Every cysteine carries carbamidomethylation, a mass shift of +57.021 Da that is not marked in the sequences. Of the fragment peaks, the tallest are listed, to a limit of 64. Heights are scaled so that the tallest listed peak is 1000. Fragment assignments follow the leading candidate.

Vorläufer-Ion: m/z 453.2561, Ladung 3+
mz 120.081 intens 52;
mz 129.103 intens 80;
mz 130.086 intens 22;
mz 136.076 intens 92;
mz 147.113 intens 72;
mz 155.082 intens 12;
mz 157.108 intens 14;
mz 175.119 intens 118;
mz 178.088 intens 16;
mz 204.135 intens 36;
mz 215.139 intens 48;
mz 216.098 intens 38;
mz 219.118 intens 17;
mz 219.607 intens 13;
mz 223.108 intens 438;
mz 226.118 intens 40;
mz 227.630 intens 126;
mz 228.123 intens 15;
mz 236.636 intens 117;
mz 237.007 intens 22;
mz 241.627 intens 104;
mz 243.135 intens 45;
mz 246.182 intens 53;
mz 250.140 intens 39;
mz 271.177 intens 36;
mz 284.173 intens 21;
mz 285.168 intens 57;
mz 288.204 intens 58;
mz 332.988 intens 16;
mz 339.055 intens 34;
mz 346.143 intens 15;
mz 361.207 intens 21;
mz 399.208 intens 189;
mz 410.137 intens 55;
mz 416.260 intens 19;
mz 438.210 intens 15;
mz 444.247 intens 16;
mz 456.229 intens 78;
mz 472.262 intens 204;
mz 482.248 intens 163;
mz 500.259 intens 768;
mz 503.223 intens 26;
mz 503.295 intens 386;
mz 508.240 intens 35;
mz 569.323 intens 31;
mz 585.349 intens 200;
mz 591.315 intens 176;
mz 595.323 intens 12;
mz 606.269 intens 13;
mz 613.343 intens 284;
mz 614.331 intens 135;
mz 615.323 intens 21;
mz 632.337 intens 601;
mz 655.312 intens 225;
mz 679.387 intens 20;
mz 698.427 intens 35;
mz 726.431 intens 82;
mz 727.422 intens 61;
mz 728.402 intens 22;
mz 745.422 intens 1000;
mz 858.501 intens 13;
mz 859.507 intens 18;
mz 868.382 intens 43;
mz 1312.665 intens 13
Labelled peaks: 745.422 [y6]; 500.259 [b4]; 632.337 [y5]; 503.295 [y4]; 613.343 [b5]; 472.262 [a4]; 585.349 [a5]; 399.208 [b3]; 482.248 [b4-H2O]; 614.331 [y5-H2O]; 175.119 [y1]; 241.627 [b4-H2O++]; 726.431 [b6]; 288.204 [y2]; 285.168 [b2]; 215.139 [int. TI]; 243.135 [int. LE]; 216.098 [int. NT]; 271.177 [y2-NH3]; 728.402 [y6-NH3]; 679.387 [prec++]; 416.260 [y3]; 157.108 [y1-H2O]; 858.501 [y7]
Proposed peptides:
  RQNTILESQIR, probability 99%
Monoisotopic mass: 1356.7474 Da
Precursor mass error: -0.7 ppm
Explained intensity: 67%
Backbone bonds with an ion: 9 of 10
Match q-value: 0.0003
Protein: Protein max (LOC113498715, A0A7E5W294)
Species: Trichoplusia ni
Measured neutral mass: 1356.746 Da
Order not shown by the fragments: R1-Q2

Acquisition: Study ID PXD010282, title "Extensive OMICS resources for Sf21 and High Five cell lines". The study's record names Spodoptera frugiperda and Trichoplusia ni. Sample conditions: strain: High Five; material: cells; extract: tryptic peptides, high pH reversed-phase prefractionated; method: MaxQuant Andromeda peak list, HCD FTMS. Digestion enzyme: trypsin. Multiply charged fragments may be listed at their singly charged m/z, since the data were charge-deconvoluted.